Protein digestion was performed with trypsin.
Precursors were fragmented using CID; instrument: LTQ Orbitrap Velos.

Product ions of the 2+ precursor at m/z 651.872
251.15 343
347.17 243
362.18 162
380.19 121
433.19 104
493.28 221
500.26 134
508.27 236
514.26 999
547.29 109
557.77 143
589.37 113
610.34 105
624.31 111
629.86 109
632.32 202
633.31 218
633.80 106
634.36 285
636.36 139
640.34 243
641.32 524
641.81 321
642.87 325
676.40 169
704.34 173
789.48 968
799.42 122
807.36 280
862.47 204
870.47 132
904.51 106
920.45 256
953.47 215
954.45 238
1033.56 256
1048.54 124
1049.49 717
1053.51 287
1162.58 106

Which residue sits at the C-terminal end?
Residue: arginine (R).

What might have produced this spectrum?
{"LRQ[Deamidated]DLSLTLSR": "99%"}

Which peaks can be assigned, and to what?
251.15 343 ?
347.17 243 ?
362.18 162 ?
380.19 121 ?
433.19 104 ?
493.28 221 ?
500.26 134 ?
508.27 236 ?
514.26 999 b4
547.29 109 ?
557.77 143 ?
589.37 113 y5
610.34 105 ?
624.31 111 ?
629.86 109 ?
632.32 202 ?
633.31 218 ?
633.80 106 ?
634.36 285 ?
636.36 139 ?
640.34 243 ?
641.32 524 ?
641.81 321 ?
642.87 325 p-H2O++
676.40 169 y6
704.34 173 ?
789.48 968 y7
799.42 122 ?
807.36 280 ?
862.47 204 ?
870.47 132 ?
904.51 106 y8
920.45 256 ?
953.47 215 ?
954.45 238 ?
1033.56 256 y9
1048.54 124 ?
1049.49 717 ?
1053.51 287 ?
1162.58 106 ?

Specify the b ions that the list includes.
b4.

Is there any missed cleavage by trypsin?
1, on the C-terminal side of R2.